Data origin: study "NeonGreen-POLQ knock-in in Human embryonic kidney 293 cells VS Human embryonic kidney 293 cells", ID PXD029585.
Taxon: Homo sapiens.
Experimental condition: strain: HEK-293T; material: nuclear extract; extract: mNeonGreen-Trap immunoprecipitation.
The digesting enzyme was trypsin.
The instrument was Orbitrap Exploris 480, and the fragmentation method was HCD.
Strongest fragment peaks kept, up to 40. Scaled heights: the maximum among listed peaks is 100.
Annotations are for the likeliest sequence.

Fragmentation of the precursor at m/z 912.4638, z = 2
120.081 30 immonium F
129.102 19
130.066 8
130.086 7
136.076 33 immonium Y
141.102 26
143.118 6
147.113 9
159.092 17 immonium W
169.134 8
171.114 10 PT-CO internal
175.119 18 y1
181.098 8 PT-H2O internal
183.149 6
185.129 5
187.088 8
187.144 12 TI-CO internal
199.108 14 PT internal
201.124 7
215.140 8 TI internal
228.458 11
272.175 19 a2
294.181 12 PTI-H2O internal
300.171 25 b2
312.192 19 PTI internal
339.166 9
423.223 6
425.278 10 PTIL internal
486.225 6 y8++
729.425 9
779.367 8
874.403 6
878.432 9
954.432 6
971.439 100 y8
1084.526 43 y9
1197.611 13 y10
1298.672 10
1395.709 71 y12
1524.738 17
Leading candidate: IWEPTILPNGYMFSR (0.99)
Formula: C86H126N20O22S
Monoisotopic mass: 1822.9076 Da
Mass error: +3.0 ppm
Bonds covered: 6 of 14
Organism: Homo sapiens
Neutral mass: 1822.913 Da
Residues whose order the peaks leave open: I1-W2, P4-T5, P8-S14